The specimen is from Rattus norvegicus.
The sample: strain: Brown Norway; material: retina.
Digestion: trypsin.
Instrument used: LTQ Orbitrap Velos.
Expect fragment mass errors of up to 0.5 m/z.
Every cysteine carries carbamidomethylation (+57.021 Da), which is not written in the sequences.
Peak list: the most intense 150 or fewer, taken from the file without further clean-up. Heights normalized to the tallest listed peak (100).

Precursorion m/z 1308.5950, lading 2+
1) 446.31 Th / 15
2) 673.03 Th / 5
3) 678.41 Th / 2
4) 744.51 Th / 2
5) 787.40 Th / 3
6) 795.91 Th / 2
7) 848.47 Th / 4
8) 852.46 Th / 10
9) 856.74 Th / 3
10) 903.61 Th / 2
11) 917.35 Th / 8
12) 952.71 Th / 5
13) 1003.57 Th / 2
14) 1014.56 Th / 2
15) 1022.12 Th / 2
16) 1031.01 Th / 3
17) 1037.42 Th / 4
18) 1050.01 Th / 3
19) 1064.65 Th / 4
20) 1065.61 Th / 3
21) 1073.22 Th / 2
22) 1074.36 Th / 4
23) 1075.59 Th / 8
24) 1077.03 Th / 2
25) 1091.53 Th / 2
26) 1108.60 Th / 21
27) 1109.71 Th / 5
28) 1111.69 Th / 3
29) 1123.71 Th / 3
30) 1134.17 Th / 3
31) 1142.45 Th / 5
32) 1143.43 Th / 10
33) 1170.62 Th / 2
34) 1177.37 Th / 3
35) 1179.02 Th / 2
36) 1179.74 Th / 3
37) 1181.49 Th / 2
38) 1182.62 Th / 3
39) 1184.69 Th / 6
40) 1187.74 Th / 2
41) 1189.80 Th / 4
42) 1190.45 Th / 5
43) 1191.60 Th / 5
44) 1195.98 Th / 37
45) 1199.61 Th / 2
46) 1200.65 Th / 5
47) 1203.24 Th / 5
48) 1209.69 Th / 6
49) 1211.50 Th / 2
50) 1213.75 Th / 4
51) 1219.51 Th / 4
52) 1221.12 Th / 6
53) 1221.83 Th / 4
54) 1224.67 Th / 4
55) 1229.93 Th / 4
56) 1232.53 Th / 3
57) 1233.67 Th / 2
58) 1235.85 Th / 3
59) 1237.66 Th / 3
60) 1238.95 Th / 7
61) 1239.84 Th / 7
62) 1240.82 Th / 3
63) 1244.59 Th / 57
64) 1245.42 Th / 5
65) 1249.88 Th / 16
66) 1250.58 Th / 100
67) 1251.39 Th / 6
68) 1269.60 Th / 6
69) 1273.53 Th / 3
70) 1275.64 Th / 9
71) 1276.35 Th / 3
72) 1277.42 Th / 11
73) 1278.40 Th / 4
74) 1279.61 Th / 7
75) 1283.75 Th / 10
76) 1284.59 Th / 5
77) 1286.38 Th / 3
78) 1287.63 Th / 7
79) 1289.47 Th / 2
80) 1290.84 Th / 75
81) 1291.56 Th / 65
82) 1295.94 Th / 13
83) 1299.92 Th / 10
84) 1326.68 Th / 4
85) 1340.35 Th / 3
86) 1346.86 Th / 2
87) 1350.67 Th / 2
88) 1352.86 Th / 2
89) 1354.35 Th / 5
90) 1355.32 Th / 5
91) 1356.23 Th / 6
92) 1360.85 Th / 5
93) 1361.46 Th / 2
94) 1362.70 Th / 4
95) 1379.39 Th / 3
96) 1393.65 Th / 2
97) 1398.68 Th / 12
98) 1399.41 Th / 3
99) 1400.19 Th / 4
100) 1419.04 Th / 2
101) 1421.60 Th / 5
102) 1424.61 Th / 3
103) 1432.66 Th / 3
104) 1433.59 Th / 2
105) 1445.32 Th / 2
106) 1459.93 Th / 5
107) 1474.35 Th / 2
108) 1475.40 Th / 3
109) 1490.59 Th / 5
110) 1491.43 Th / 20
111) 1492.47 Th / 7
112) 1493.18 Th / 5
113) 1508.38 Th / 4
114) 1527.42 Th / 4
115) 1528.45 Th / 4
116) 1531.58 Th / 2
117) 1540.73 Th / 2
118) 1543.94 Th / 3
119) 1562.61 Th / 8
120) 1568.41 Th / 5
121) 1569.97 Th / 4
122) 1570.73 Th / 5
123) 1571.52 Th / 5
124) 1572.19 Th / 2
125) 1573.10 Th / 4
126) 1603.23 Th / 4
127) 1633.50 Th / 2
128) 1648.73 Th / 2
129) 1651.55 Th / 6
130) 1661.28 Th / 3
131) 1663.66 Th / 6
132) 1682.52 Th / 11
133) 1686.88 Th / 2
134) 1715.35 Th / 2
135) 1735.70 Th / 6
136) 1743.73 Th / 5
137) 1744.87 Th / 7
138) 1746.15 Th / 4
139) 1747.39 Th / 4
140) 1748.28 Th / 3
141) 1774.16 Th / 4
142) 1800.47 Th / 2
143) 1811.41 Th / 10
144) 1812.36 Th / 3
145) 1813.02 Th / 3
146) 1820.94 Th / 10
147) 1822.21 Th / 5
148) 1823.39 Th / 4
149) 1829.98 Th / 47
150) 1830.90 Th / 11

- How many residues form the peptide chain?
  22 residues in total.

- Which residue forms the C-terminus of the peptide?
  Arginine, i.e. R.

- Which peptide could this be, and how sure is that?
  {"QMREMEENFALEAANYQDTIGR": "near certain"}

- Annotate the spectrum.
  446.31 y4, 787.40 b6-H2O, 852.46 y7, 917.35 b7-NH3, 1037.42 y9, 1108.60 y10, 1109.71 y10 M+1, 1237.66 y11, 1244.59 y21^2+, 1299.92 precursor-H2O^2+, 1350.67 y12, 1362.70 b11-NH3, 1490.59 b12-H2O, 1562.61 b13-NH3

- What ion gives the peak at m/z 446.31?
  At m/z 446.31 the ion is y4, which denotes the last 4 residues (TIGR), charge 1+.